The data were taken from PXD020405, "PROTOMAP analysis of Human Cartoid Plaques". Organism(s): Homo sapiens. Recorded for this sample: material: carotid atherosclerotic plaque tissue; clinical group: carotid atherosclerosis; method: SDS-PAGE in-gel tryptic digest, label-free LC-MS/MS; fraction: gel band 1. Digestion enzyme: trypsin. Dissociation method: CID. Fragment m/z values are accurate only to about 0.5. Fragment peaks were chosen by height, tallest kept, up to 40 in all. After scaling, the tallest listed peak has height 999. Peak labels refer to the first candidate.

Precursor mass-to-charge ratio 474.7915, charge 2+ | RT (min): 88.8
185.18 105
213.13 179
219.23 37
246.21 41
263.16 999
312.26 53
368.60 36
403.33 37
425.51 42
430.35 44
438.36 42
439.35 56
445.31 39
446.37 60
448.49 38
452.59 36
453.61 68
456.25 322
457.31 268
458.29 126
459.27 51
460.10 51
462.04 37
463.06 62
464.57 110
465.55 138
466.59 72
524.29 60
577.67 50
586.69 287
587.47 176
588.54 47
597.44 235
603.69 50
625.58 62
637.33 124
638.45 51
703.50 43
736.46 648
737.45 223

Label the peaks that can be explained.
y2 +VK = 246.21, y4 +YD = 524.29, y5 +L = 637.33, y6 +V = 736.46, b2 +LV = 213.13, b3 +V = 312.26, b6 +LYD = 703.50, a2 = 185.18, y5 M+1 = 638.45, y6 M+1 = 737.45

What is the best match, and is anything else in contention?
- LVVLYDVK: 0.99